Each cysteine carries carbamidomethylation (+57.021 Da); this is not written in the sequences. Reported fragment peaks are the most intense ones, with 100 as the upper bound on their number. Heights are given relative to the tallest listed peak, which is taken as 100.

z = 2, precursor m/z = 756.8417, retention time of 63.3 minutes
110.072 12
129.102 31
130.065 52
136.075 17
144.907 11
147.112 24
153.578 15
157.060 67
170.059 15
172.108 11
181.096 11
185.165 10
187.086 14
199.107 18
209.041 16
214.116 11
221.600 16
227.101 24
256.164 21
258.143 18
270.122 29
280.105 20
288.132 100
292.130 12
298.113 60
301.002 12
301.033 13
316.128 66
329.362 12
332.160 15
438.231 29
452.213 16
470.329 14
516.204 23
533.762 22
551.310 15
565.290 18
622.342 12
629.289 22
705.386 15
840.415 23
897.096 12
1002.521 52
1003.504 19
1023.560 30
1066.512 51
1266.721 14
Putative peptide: EWMPEAM[Oxidation]AIYQK, 99%
Chemical formula: C68H101N15O20S2 | Calculated monoisotopic mass: 1511.6789 Da | Error: -6.6 ppm | Matched intensity: 52% | Bonds covered: 7 of 11 | Organism: Nitrospira moscoviensis
Annotated peaks: {"a2+": 288.132, "b2+": 316.128, "b2-H2O+": 298.113, "y9-CH4SO+": 1002.521, "y9+": 1066.512, "y1-H2O+": 129.102, "y3+": 438.231, "y1+": 147.112, "PEAM[Oxidation]A internal": 516.204, "y7+": 840.415, "y9++": 533.762, "PEAM[Oxidation]AI internal": 629.289, "y2-NH3+": 258.143, "imm(Y)": 136.075, "M[Oxidation]AI internal": 332.160, "y4+": 551.310, "y6-CH4SO+": 705.386, "y5+": 622.342}

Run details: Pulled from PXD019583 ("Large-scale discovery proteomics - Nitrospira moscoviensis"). The material is from Nitrospira moscoviensis. Experimental condition: run type: fraction series; strain: M-1; genome: NZ_CP011801.1; material: cells; medium: NOB mineral salts medium with nitrite; setting: membrane bioreactor, steady state; extract: soluble protein fraction, high pH reversed-phase fractionated; fraction: high pH fraction 5. Digested with trypsin. Acquired on Q Exactive.